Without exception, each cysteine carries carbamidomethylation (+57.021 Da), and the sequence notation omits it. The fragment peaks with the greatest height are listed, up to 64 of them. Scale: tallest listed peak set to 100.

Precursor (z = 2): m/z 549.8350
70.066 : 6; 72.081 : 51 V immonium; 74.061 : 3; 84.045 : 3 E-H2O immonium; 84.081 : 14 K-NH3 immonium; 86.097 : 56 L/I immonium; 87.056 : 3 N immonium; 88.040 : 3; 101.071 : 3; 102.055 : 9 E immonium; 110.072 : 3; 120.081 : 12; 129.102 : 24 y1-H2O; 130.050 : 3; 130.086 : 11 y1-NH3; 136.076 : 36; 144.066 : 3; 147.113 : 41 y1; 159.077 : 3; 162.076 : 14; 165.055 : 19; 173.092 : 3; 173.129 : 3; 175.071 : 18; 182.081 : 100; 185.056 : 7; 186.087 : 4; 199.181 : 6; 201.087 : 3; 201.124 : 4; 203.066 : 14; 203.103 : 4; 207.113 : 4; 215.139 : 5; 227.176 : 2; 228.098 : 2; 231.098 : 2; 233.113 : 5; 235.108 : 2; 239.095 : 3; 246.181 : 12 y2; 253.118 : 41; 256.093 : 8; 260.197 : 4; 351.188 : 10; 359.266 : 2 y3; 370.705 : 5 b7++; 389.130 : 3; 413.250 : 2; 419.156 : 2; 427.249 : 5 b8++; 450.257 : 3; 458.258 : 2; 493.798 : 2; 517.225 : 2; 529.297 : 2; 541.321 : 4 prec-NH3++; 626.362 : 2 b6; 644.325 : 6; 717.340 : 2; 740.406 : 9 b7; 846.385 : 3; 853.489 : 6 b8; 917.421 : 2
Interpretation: RIGEGINLVK (confidence 0.90)
Modified residues: none | Theoretical neutral mass: 1097.6557 Da | Bond coverage: 4 of 9 | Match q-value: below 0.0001 | Source protein: Glyoxylate reductase (CNAG_01777, J9VZB1) | Species: Cryptococcus neoformans | Stretches of unproven order: R1-I6

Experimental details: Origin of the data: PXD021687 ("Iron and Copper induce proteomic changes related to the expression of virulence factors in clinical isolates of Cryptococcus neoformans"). Sample species: Cryptococcus neoformans VNI. Experimental condition: strain: clinical isolate 2807 (VNI); material: cytoplasmic protein extract of yeast cells; medium: minimal medium. The peptides result from digestion with trypsin. The spectra were recorded on Q Exactive HF.